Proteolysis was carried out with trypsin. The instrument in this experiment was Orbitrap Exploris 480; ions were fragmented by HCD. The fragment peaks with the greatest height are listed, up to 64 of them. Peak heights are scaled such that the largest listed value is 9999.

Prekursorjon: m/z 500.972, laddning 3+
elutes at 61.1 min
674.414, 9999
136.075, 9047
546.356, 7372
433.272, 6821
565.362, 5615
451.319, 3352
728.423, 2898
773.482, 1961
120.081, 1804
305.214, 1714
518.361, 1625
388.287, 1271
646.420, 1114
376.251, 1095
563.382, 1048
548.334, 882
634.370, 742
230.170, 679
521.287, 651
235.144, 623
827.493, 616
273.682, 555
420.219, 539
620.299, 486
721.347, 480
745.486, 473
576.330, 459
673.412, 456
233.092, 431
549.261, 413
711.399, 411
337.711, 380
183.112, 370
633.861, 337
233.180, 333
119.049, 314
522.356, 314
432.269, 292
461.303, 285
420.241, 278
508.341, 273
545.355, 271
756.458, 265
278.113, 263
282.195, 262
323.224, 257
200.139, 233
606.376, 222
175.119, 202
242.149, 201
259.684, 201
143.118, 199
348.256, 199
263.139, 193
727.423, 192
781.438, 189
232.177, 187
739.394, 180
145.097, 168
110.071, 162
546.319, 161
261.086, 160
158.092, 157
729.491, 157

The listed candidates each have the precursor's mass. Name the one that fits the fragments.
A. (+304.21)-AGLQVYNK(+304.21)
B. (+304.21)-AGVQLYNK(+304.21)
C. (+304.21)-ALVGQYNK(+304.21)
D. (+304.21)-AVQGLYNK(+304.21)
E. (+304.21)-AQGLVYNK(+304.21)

Answer A: (+304.21)-AGLQVYNK(+304.21).

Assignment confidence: confident
Ions assigned: b4 at 674.414; immonium Y at 136.075; b3 at 546.356; b2 at 433.272; y2 at 565.362; y1 at 451.319; y3 at 728.423; b5 at 773.482; intact tag at 305.214; a3 at 518.361; a4 at 646.420; b1 at 376.251; y2-NH3 at 548.334; int. VY-CO at 235.144; y4 at 827.493; a5 at 745.486; y3-NH3 at 711.399; b5-NH3 at 756.458; int. YN at 278.113; int. LQ at 242.149; a1 at 348.256; int. VY at 263.139